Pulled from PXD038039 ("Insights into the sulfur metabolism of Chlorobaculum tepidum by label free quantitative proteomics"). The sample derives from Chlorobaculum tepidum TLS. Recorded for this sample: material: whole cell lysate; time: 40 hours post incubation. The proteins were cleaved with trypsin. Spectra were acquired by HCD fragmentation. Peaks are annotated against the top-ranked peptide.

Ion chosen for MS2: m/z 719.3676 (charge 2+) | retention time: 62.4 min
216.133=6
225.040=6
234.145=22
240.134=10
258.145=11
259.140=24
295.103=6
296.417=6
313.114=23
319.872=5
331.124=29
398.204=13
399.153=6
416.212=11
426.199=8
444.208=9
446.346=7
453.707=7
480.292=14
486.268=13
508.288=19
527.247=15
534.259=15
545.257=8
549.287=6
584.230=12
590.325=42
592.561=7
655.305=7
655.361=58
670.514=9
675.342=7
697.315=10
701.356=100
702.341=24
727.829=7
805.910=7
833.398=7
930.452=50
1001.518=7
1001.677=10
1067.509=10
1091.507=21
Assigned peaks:
mz,ion
234.145,y2
833.398,y8
930.452,y9
1067.509,y10
534.259,y10++
258.145,b3
508.288,b5
1091.507,b11
216.133,y2-H2O
675.342,y13-NH3++
240.134,b3-H2O
480.292,a5
399.153,int. PEGD
584.230,int. PEGDAN
Plausible peptides:
  AVSIHPEGDANISK [0.90]
Molecular formula: C61H100N18O22; Cleavages seen: 6 of 13; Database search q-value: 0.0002; From protein: Sulfide-quinone reductase, putative (CT0117, Q8KG51); Organism: Chlorobaculum tepidum; Neutral mass: 1436.721 Da; Order not shown by the fragments: A1-S3, E7-N11, S13-K14